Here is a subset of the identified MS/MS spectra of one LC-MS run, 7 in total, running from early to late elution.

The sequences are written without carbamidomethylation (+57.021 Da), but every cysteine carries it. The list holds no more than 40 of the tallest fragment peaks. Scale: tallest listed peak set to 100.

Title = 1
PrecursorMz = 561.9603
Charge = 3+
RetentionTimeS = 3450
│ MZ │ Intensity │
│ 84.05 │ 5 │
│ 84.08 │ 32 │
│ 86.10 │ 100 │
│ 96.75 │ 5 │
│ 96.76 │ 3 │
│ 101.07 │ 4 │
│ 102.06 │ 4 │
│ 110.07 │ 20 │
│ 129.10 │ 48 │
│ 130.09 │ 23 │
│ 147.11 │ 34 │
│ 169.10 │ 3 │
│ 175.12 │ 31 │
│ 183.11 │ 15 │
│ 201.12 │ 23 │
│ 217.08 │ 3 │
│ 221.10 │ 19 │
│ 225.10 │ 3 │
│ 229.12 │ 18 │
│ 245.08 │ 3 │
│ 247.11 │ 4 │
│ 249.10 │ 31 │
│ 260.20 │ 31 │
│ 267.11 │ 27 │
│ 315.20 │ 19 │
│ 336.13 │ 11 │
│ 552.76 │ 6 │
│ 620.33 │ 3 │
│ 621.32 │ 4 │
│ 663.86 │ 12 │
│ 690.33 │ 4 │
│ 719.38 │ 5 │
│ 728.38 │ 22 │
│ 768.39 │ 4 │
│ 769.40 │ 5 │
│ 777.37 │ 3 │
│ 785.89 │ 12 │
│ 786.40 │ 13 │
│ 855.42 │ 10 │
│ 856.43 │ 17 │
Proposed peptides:
#1 LDESQQQRPLSSPAK | 90%
Modifications: none
Elemental formula: C70H118N22O26
Theoretical neutral mass: 1682.8588 Da
Precursor error: +0.2 ppm
Share of listed intensity explained: 61%
Bonds covered: 5 of 14
Peak assignments: 84.05 immonium E-18; 84.08 immonium K-17; 86.10 immonium L/I; 101.07 immonium Q; 102.06 immonium E; 129.10 y1-18; 130.09 y1-17; 147.11 y1; 169.10 internal PA; 201.12 a2; 217.08 internal ES; 229.12 b2; 245.08 internal DE; 315.20 y3; 663.86 y12^2+; 719.38 y13-18^2+; 728.38 y13^2+; 777.37 y14-17^2+; 785.89 y14^2+; 786.40 y14^2+ isotope

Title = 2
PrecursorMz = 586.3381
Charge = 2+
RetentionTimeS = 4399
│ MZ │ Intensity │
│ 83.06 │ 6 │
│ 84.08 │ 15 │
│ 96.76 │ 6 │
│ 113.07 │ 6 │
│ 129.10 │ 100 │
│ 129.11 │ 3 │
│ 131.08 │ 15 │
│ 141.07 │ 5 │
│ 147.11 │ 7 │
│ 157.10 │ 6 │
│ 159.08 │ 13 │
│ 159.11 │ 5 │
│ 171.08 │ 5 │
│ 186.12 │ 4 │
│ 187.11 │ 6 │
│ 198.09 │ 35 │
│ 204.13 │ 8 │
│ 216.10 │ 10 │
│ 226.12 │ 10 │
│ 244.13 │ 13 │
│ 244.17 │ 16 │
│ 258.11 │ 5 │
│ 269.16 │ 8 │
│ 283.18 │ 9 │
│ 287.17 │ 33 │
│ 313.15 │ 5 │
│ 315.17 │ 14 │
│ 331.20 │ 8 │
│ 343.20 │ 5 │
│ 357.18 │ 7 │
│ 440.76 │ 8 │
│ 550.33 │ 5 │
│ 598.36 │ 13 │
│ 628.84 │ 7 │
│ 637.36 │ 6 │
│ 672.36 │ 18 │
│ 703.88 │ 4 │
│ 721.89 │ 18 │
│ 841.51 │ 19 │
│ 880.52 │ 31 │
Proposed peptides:
#1 SDKPVVASALGK | 90%
Modifications: none
Elemental formula: C51H90N14O17
Theoretical neutral mass: 1170.6608 Da
Precursor error: +0.7 ppm
Share of listed intensity explained: 32%
Bonds covered: 3 of 11
Peak assignments: 84.08 immonium K-17; 129.10 y1-18; 147.11 y1; 186.12 y2-18; 187.11 y2-17; 204.13 y2; 313.15 b3-18; 841.51 y9

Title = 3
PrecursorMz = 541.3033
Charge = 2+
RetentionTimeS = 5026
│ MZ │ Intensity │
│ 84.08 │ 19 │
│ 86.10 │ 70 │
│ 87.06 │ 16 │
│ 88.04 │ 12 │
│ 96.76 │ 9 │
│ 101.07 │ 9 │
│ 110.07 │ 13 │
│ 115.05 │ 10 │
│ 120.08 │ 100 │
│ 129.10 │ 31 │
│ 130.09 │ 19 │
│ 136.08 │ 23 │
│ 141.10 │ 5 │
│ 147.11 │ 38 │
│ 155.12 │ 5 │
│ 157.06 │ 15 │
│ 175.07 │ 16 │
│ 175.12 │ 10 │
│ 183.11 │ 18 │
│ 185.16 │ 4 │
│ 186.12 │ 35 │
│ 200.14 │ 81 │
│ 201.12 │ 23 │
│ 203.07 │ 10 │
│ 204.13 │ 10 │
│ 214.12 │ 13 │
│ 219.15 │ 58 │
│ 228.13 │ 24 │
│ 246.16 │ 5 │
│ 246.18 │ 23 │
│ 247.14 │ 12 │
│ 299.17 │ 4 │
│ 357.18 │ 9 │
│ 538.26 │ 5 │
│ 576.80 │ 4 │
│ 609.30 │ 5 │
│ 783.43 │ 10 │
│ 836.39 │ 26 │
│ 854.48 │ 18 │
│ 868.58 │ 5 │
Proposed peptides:
#1 NLASDVHVVK | 90%
Modifications: none
Elemental formula: C47H80N14O15
Theoretical neutral mass: 1080.5928 Da
Precursor error: -0.7 ppm
Share of listed intensity explained: 46%
Bonds covered: 4 of 9
Peak assignments: 84.08 immonium K-17; 86.10 immonium L/I; 87.06 a1; 88.04 immonium D; 110.07 immonium H; 129.10 y1-18; 130.09 y1-17; 147.11 y1; 200.14 a2; 228.13 b2; 246.18 y2; 299.17 b3; 783.43 y7; 854.48 y8

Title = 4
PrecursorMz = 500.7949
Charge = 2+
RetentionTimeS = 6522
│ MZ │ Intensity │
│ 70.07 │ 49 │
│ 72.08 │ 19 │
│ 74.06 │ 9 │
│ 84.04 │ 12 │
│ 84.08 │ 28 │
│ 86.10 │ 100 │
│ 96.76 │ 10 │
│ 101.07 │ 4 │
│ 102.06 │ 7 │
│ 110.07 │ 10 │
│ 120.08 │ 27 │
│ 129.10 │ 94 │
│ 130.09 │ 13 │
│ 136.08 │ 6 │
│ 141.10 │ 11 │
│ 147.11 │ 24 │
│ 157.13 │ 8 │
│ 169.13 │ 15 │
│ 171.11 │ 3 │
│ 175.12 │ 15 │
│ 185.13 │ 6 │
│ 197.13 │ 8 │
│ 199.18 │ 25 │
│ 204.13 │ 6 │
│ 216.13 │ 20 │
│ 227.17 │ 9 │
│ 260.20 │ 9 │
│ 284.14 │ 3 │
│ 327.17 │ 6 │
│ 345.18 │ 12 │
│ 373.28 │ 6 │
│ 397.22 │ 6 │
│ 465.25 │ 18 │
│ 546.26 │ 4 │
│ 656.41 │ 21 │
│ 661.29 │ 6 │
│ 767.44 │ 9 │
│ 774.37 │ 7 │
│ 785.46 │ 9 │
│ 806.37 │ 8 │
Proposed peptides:
#1 SKEPWLLK | 99%
Modifications: none
Elemental formula: C48H77N11O12
Theoretical neutral mass: 999.5753 Da
Precursor error: -0.1 ppm
Share of listed intensity explained: 70%
Bonds covered: 5 of 7
Peak assignments: 70.07 immonium P; 84.04 immonium E-18; 84.08 immonium K-17; 86.10 immonium L/I; 102.06 immonium E; 129.10 y1-18; 130.09 y1-17; 147.11 y1; 199.18 internal LL-28; 216.13 b2; 227.17 internal LL; 260.20 y2; 284.14 internal PW; 327.17 b3-18; 345.18 b3; 373.28 y3; 397.22 internal PWL; 656.41 y5; 767.44 y6-18; 785.46 y6

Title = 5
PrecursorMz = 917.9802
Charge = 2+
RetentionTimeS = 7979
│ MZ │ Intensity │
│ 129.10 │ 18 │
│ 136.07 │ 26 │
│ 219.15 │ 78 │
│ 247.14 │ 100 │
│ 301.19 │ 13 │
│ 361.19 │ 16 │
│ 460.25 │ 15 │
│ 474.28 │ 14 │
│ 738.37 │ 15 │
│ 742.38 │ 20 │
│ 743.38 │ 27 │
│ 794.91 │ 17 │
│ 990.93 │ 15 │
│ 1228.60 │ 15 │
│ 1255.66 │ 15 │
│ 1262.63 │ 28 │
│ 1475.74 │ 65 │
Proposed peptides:
#1 VFIGGVAQNTSEDEIKK | 90%
Modifications: none
Elemental formula: C80H131N21O28
Theoretical neutral mass: 1833.9472 Da
Precursor error: -0.8 ppm
Share of listed intensity explained: 73%
Bonds covered: 4 of 16
Peak assignments: 129.10 y1-18; 219.15 a2; 247.14 b2; 474.28 b5; 738.37 y14^2+; 743.38 y6-18; 794.91 y15^2+; 1262.63 y11; 1475.74 y14

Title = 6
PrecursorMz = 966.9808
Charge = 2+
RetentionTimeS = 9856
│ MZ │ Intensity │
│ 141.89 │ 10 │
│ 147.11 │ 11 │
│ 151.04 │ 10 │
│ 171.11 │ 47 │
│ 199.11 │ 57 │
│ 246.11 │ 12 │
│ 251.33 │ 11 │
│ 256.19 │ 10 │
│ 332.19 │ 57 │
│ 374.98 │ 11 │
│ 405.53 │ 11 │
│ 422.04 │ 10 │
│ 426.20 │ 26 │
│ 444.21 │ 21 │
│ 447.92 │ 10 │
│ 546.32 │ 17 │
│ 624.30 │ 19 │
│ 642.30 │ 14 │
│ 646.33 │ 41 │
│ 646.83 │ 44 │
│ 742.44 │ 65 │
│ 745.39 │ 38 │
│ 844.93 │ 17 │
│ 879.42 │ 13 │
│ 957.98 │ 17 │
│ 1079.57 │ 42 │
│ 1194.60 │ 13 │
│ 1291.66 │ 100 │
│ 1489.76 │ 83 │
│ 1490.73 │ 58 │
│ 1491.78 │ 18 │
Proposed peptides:
#1 TGSPTPTPDSSYPVTIGQK | 99%
Modifications: none
Elemental formula: C84H133N21O31
Theoretical neutral mass: 1931.9476 Da
Precursor error: -0.3 ppm
Share of listed intensity explained: 81%
Bonds covered: 9 of 18
Peak assignments: 147.11 y1; 171.11 internal IG; 199.11 internal PT; 246.11 b3; 332.19 y3; 426.20 b5-18; 444.21 b5; 546.32 y5; 624.30 b7-18; 642.30 b7; 646.33 y12^2+; 646.83 y12^2+ isotope; 742.44 y7; 745.39 y14^2+; 879.42 y17-17^2+; 957.98 parent-18^2+; 1079.57 y10; 1194.60 y11; 1291.66 y12; 1489.76 y14

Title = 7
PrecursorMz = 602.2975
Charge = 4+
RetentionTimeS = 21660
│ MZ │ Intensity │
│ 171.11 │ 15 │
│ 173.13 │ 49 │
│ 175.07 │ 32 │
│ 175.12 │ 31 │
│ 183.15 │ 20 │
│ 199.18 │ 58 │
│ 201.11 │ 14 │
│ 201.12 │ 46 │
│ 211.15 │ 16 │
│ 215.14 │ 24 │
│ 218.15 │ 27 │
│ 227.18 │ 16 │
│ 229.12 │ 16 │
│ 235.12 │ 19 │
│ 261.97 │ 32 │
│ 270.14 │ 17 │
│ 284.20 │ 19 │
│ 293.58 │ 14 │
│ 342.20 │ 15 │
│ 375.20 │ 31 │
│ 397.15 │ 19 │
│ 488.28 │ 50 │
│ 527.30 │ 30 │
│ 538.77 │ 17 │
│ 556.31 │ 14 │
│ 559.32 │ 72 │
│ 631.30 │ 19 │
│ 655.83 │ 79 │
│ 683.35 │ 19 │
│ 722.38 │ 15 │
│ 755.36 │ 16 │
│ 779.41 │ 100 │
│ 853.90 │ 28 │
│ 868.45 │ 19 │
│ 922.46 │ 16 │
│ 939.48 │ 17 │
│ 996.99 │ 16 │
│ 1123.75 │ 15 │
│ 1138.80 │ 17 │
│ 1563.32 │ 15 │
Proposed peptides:
#1 SSLLDAISGHDPHHAISSFSEAK | 90%
Modifications: none
Elemental formula: C104H160N30O36
Theoretical neutral mass: 2405.1612 Da
Precursor error: -0.1 ppm
Share of listed intensity explained: 32%
Bonds covered: 8 of 22
Peak assignments: 175.07 b2; 201.12 y2-17; 218.15 y2; 270.14 b3-18; 342.20 internal LLD; 397.15 internal SGHD; 538.77 y10^2+; 655.83 y12^2+; 755.36 y7; 853.90 y16^2+; 868.45 y8; 922.46 y9-17; 939.48 y9

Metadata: Sample source (organism): Trichoplax sp. H2. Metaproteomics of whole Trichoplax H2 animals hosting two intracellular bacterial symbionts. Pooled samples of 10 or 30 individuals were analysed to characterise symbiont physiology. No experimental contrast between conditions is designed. The proteins had been digested by trypsin. MS/MS on Q Exactive, fragmentation by HCD.